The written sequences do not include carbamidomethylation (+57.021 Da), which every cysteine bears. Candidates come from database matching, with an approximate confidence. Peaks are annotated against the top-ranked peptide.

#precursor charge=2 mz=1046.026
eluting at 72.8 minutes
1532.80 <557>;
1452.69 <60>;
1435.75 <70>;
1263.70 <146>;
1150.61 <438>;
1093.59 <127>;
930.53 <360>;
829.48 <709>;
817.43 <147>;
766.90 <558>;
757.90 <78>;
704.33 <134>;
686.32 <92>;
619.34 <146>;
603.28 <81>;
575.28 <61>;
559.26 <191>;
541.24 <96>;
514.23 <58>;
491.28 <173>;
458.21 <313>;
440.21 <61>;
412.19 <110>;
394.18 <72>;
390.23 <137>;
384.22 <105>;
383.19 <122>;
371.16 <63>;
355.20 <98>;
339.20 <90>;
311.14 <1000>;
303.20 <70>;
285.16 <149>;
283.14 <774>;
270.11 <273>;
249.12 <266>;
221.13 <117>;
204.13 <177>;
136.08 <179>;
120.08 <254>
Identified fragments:
b2: 311.14
a2: 283.14
y8: 829.48
y15^2: 766.90
y15: 1532.80
y11: 1150.61
y9: 930.53
b3: 458.21
internal-PGD: 270.11
internal-FT: 249.12
imm(F): 120.08
b4: 559.26
imm(Y): 136.08
y2: 204.13
y5: 491.28
y16^2: 817.43
y12: 1263.70
y6: 619.34
y4: 390.23
y10: 1093.59
internal-PGDL: 383.19
internal-FT-28: 221.13
internal-YFT: 412.19
b4-18: 541.24
internal-PIQ: 339.20
internal-PGDLGY: 603.28
y15-18^2: 757.90
internal-YFT-18: 394.18
y3: 303.20
y14: 1435.75
internal-TPGD: 371.16
internal-PGDLG: 440.21
Likeliest peptide: FYFTPGDLGYTPIQTSVGK, probability 99%
From protein: N-carbamoylputrescine amidase (SMUL_2220, A0AA86DYP3) | Residues: 125-143 | Organism: Sulfurospirillum multivorans | Measured neutral mass: 2090.037 Da | Order taken from the database: F1-Y2, G6-D7, P12-I13, G18-K19

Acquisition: Organisms in this study: Sulfurospirillum multivorans and Sulfurospirillum cavolei NBRC 109482. Sample details: material: cells; extract: crude extract, short SDS gel cleanup. Enzyme used for proteolysis: trypsin. For these measurements the instrument was Orbitrap Fusion and fragmentation was done by HCD.